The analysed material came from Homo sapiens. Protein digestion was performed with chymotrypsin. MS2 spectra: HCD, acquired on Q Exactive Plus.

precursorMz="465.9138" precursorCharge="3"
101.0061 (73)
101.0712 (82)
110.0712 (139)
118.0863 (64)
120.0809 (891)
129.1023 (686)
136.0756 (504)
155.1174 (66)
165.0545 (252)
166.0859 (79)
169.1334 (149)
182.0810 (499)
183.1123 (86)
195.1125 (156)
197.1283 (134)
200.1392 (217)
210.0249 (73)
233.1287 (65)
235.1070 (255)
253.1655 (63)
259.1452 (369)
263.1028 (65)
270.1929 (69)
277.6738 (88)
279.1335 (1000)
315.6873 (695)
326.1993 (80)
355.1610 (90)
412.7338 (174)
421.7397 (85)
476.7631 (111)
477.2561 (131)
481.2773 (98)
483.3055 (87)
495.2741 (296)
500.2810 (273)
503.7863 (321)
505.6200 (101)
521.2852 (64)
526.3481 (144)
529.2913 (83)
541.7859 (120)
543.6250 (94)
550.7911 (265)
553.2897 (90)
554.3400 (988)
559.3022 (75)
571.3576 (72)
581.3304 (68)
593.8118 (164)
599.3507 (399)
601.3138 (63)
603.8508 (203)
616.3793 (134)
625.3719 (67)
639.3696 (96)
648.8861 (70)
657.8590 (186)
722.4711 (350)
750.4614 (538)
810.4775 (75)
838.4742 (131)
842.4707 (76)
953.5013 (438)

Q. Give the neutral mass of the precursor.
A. The m/z less the proton mass (1.00728), all multiplied by 3, is 1394.720 Da.

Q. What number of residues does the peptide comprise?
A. It contains 11 residues.

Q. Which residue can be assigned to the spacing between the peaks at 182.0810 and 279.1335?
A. Subtraction gives 97.0525, which matches the residue mass of proline (P) (97.0528).

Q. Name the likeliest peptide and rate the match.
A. IRTEVKDFQPY (firm)

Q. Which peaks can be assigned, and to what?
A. 101.0712 imm(Q); 120.0809 imm(F); 136.0756 imm(Y); 182.0810 y1; 253.1655 b2-NH3; 270.1929 b2; 279.1335 y2; 412.7338 b7-H2O 2+; 421.7397 b7 2+; 495.2741 b8 2+; 500.2810 b4; 550.7911 b9-NH3 2+; 559.3022 b9 2+; 571.3576 a5; 599.3507 b5; 842.4707 b7

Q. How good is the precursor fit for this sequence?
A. Against the calculated m/z of 465.9137, the error is +0.1 ppm.

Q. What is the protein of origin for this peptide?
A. Peroxiredoxin-like 2A (PRXL2A, Q9BRX8), residues 117 to 127.

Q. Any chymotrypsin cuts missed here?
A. No cut occurred after F8, so the count is 1.

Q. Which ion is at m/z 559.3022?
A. The signal at m/z 559.3022 is annotated b9 2+: the first 9 residues (IRTEVKDFQ), charge 2+.